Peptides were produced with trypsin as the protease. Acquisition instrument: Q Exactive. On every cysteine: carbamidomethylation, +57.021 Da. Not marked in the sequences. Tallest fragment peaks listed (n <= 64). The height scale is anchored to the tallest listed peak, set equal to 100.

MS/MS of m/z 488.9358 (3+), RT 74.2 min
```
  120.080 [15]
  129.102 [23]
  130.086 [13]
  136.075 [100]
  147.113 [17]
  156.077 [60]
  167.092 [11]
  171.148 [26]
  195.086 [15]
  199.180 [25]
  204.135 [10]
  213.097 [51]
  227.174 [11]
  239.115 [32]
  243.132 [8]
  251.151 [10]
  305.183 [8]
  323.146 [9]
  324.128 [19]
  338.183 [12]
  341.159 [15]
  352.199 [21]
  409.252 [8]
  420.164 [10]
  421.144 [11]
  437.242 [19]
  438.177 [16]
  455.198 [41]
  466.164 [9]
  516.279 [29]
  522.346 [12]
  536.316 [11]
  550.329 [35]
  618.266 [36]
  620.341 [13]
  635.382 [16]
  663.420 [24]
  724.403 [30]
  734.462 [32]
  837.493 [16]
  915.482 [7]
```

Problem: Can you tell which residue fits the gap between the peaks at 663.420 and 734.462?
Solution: Gap: 71.042 | Match: alanine (A) | Residue mass: 71.037

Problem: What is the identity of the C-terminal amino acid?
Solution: Histidine, written H.

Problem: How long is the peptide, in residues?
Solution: The peptide has 13 residues.

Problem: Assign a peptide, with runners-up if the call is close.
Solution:
1. VVTHLLALYNQGH (99%)

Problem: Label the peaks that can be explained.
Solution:
136.08  Imm-Y
156.08  y1
171.15  a2
195.09  y2-H2O
199.18  internal LL-CO
213.10  y2
227.17  internal LL
239.12  internal TH
251.15  internal HL
323.15  y3-H2O
324.13  y3-NH3
338.18  internal VTH
341.16  y3
352.20  internal THL
438.18  y4-NH3
455.20  y4
550.33  b5
618.27  y5
663.42  b6
734.46  b7
915.48  y8

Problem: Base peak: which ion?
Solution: The m/z 136.075 peak is Imm-Y, meaning the immonium ion of tyrosine.

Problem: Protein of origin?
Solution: Synaptic vesicle membrane protein VAT-1 homolog (Vat1, Q3MIE4), residues 352 to 364.

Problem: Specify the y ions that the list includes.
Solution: y1, y2, y3, y4, y5 and y8.